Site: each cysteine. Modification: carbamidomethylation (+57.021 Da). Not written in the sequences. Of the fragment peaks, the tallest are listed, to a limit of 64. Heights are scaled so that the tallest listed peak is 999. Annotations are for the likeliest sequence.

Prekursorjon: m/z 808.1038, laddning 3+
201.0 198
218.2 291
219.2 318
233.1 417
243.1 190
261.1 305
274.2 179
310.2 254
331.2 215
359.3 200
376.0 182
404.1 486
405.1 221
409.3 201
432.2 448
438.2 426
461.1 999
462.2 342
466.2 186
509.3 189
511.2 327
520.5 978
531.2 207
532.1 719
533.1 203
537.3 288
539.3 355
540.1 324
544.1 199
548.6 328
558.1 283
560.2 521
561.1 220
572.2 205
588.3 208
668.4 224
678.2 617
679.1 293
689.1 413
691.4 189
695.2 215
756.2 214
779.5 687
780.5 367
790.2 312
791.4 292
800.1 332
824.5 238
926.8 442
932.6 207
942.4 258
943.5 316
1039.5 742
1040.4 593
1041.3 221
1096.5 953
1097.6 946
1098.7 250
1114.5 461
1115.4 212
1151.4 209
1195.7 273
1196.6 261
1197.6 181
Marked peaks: [(218.2, "y2 +AK"), (331.2, "y3 +L"), (432.2, "y4 +T"), (531.2, "y5 +V"), (678.2, "y6 +F"), (779.5, "y7 +T"), (942.4, "y8 +Y"), (1039.5, "y9 +P"), (1096.5, "y10 +G"), (1195.7, "y11 +V"), (404.1, "b3 +[Gln->pyro-Glu]-QEY"), (461.1, "b4 +G"), (560.2, "b5 +V"), (689.1, "b6 +E"), (790.2, "b7 +T"), (1114.5, "b10 +KPV"), (201.0, "y2-17"), (376.0, "a3"), (462.2, "b4 13C"), (561.1, "b5 13C"), (679.1, "y6 13C"), (780.5, "y7 13C"), (1040.4, "y9 13C"), (1115.4, "b10 13C")]
Call: [Gln->pyro-Glu]-QEYGVETKPVIVGPYTFVTLAK (confident, 99%)
Molecular formula: C115H176N24O33 | Error: +2.6 ppm | Bond coverage: 16 of 21 | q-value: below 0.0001 | Protein: 5-methyltetrahydropteroyltriglutamate--homocysteine methyltransferase (metE, P80877) | Species: Bacillus subtilis | Order not fixed by the main ion series: Q1-Y3, K8-V10, A21-K22

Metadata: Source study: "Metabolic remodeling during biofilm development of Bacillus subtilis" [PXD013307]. The sample was taken from Bacillus subtilis subsp. subtilis NCIB 3610 = ATCC 6051 = DSM 10. Cell pellets lysed in 6 M guanidine HCl with heating, methanol precipitation, reduction/alkylation (TCEP/CAA) in urea, overnight trypsin digestion, Strata-X desalting; peptides analysed by nanoLC-MS/MS on Orbitrap instruments. Recorded for this sample: strain: NCIB 3610; material: pellicle biofilm cells; time: 28 h. The proteins underwent trypsin digestion. The fragmentation method was HCD. Fragment m/z values are accurate only to about 0.5.